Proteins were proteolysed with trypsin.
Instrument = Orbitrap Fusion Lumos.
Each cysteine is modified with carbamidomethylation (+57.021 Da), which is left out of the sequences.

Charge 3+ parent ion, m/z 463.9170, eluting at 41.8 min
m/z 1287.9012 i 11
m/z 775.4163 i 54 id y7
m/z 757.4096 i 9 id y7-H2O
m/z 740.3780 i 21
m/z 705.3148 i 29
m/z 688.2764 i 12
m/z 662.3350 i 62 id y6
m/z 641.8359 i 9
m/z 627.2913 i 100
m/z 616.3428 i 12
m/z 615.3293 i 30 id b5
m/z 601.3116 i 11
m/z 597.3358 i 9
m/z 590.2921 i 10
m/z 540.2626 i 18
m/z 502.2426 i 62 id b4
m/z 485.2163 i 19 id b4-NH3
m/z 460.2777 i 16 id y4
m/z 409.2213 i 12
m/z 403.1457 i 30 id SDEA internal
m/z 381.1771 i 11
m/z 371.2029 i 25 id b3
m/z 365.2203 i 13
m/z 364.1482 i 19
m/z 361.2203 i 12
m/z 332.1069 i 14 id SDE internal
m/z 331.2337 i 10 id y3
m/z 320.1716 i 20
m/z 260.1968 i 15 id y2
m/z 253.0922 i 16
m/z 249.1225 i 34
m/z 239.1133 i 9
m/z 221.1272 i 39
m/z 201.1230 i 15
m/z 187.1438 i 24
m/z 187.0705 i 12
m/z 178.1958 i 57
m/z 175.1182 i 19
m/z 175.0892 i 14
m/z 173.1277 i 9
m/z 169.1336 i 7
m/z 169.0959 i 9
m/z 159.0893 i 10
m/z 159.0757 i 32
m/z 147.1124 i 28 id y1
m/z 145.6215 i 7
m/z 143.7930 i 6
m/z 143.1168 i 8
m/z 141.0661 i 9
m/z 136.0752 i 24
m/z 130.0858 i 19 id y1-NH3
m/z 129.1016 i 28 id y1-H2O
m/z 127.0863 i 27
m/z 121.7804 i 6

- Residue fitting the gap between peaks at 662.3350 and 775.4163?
  Between the peaks lies a gap of 113.0813, matching leucine or isoleucine (L/I), for which the residue mass is 113.0841.

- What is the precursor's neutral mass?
  Using (m/z − 1.00728) × 3, the mass is 1388.729 Da.

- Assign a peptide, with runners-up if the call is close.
  KQNMILSDEAIK (firm, 99%)

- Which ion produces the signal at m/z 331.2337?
  The m/z 331.2337 peak is y3, meaning the last 3 residues (AIK), charge 1+.

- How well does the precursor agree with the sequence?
  The computed m/z is 463.9184; the error is therefore -3.0 ppm.

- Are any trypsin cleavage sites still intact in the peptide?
  1 left uncut: after K1.

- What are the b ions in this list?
  b3, b4 and b5.